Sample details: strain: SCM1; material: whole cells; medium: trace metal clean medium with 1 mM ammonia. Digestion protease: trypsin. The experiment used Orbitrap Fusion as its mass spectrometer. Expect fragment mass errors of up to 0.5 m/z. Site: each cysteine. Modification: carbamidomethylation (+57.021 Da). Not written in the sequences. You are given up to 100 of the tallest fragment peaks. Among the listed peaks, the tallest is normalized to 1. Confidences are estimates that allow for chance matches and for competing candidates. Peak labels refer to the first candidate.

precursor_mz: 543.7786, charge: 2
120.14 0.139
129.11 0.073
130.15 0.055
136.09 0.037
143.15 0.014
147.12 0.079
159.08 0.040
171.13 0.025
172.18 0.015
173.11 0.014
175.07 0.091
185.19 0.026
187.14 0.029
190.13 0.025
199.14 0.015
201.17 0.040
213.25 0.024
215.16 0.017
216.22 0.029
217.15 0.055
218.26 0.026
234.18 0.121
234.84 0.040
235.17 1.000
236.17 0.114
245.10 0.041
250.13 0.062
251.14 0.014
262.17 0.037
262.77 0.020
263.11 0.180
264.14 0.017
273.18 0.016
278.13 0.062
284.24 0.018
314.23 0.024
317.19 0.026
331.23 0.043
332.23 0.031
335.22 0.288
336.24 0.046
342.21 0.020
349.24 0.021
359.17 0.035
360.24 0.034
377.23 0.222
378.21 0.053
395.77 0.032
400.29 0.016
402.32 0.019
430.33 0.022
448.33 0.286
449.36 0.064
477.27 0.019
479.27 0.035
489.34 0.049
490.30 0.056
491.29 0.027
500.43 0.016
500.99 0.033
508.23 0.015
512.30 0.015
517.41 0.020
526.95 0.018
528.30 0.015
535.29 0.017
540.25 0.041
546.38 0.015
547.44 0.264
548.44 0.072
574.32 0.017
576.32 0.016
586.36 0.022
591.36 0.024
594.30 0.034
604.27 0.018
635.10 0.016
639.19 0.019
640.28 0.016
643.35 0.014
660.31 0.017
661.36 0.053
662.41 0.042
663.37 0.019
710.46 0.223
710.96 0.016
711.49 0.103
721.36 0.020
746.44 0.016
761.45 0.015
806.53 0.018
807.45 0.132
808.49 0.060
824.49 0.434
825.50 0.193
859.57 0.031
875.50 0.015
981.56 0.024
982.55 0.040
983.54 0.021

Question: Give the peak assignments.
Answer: y1+ (147.12), y2+ (234.18), y3+ (335.22), y4+ (448.33), y5+ (547.44), y6+ (710.46), y7+ (824.49), b2+ (263.11), b3+ (377.23), b4+ (540.25), y1-H2O+ (129.11), y2-NH3+ (217.15), y3-H2O+ (317.19), y4-H2O+ (430.33), y7-NH3+ (807.45), b2-H2O+ (245.10), b3-H2O+ (359.17), a2+ (235.17), a3+ (349.24), imm F (120.14), imm Y (136.09), b3+ isotope (378.21), y4+ isotope (449.36), y5+ isotope (548.44), y7-NH3+ isotope (808.49), y7+ isotope (825.50)

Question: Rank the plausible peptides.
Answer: DFNYVITSK (almost certain)

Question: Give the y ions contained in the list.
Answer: y1, y2, y3, y4, y5, y6 and y7.